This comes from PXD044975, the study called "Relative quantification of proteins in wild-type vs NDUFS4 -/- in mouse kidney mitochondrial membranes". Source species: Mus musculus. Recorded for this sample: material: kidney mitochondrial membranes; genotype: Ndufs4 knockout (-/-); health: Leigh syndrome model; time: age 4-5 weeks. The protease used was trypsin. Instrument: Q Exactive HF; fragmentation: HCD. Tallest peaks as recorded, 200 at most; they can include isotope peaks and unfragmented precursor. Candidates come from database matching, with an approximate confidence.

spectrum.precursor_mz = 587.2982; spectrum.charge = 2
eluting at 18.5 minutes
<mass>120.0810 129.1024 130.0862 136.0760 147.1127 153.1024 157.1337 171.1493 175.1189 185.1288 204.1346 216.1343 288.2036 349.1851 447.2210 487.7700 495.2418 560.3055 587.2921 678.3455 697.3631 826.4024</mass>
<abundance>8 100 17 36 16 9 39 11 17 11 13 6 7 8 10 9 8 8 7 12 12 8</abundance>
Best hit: AIYEHINEGK (confidence 99%)
Molecular formula: C52H80N14O17
Precursor error: -0.6 ppm
Explained intensity: 77%
Cleavages seen: 7 of 9
From protein: Cytochrome b-c1 complex subunit 9 (Uqcr10, Q8R1I1)
Protein positions: 42-51
Cleavage: one end was not made by the enzyme
Labelled peaks: 129.1024: y1-H2O | 130.0862: y1-NH3 | 136.0760: immonium Y | 147.1127: y1 | 157.1337: a2 | 185.1288: b2 | 204.1346: y2 | 349.1851: y6++ | 447.2210: y4 | 495.2418: y8++ | 560.3055: y5 | 697.3631: y6 | 826.4024: y7